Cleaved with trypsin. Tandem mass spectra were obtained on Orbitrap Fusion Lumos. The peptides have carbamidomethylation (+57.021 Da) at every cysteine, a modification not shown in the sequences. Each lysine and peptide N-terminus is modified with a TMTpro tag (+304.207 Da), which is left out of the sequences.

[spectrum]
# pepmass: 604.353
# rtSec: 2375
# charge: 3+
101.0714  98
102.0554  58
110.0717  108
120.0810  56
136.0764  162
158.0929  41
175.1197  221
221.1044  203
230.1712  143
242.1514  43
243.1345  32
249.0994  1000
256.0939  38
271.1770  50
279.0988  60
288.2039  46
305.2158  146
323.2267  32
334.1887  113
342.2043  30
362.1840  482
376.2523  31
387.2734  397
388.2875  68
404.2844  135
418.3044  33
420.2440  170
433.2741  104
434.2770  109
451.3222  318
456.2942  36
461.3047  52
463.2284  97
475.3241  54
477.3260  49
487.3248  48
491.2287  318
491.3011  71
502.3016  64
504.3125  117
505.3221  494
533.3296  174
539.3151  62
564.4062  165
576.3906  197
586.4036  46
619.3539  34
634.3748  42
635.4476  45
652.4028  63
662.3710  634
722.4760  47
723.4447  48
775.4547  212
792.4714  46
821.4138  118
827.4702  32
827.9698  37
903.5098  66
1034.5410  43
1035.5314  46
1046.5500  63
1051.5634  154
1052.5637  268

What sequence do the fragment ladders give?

Precursor neutral mass is 1810.037 Da (m/z 604.353, charge state 3+).

y ladder as read from the C-terminus, with water plus a proton (19.018) as the base:
y1 451.3222: +432.3044 = K(+304.21)
y2 564.4062: +113.0840 = L/I
y3 635.4476: +71.0414 = A
y4 722.4760: +87.0284 = S
Gap from the last y ion to MH+: 1088.57 = unidentified residues

b fragments, read from the N-terminus, starting with one proton (1.007):
b1 420.2440: +419.2367 = D with the terminal +304.21
b2 533.3296: +113.0856 = L/I
b3 662.3710: +129.0414 = E
b4 775.4547: +113.0837 = L/I
b5 903.5098: +128.0551 = Q

Between the cleavages of b 903.5098 and y 722.4760, by the precursor mass: 186.07 = a gap consistent with W, or A + D, or E + G

Together the steps give DLELQ[186.07]SALK, with each open stretch written as its mass. Each L may be isoleucine.

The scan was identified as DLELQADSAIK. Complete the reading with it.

186.07 = AD (calculated 186.064)
The whole peptide comes to 1810.033 Da, against 1810.037 measured.

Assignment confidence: 99%
Labelled peaks:
101.07  immonium Q
102.06  immonium E
305.22  intact tag
420.24  b1
451.32  y1
533.33  b2
564.41  y2
634.37  a3
635.45  y3
662.37  b3
722.48  y4
775.45  b4
903.51  b5